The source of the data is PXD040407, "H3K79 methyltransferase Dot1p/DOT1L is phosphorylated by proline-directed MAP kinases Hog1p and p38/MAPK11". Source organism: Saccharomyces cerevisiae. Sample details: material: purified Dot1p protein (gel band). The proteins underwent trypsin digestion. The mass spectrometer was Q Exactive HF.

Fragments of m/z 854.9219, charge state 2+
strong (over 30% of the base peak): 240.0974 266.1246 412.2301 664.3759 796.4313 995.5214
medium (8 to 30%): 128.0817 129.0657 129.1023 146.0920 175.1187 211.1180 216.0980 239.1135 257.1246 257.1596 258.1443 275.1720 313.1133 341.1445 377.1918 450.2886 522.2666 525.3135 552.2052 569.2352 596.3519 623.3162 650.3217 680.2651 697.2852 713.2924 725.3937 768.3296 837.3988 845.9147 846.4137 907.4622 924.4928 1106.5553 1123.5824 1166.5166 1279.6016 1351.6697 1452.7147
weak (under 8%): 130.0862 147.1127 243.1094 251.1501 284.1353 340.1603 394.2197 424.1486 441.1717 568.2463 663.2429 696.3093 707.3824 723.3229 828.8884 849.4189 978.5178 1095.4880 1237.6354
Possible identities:
- QQTNNQAQAEALHQK 0.99
Modifications: none
Molecular formula: C69H113N25O26
Precursor mass error: +0.2 ppm
Intensity explained: 64%
Bonds covered: 13 of 14
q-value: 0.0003
From protein: GTPase-activating protein BEM2/IPL2 (BEM2, P39960)
Position in protein: 366-380
Taxon: Saccharomyces cerevisiae
Neutral mass: 1707.829 Da
Assigned peaks:
| m/z | ion |
|---|---|
| 147.1127 | y(1) |
| 275.1720 | y(2) |
| 412.2301 | y(3) |
| 525.3135 | y(4) |
| 596.3519 | y(5) |
| 725.3937 | y(6) |
| 796.4313 | y(7) |
| 924.4928 | y(8) |
| 995.5214 | y(9) |
| 1123.5824 | y(10) |
| 1237.6354 | y(11) |
| 1351.6697 | y(12) |
| 1452.7147 | y(13) |
| 257.1246 | b(2) |
| 129.1023 | y(1)-H2O |
| 130.0862 | y(1)-NH3 |
| 257.1596 | y(2)-H2O |
| 258.1443 | y(2)-NH3 |
| 394.2197 | y(3)-H2O |
| 707.3824 | y(6)-H2O |
| 907.4622 | y(8)-NH3 |
| 1106.5553 | y(10)-NH3 |
| 239.1135 | b(2)-H2O |
| 240.0974 | b(2)-NH3 |
| 340.1603 | b(3)-H2O |
| 341.1445 | b(3)-NH3 |
| 568.2463 | b(5)-H2O |
| 569.2352 | b(5)-NH3 |
| 696.3093 | b(6)-H2O |
| 697.2852 | b(6)-NH3 |
| 768.3296 | b(7)-NH3 |
| 1095.4880 | b(10)-H2O |
| 1166.5166 | b(11)-H2O |
| 1279.6016 | b(12)-H2O |
| 845.9147 | precursor-H2O++ |
| 846.4137 | precursor-NH3++ |
| 216.0980 | internal TN |
| 243.1094 | internal NQ |
| 251.1501 | internal LH |
| 266.1246 | internal HQ |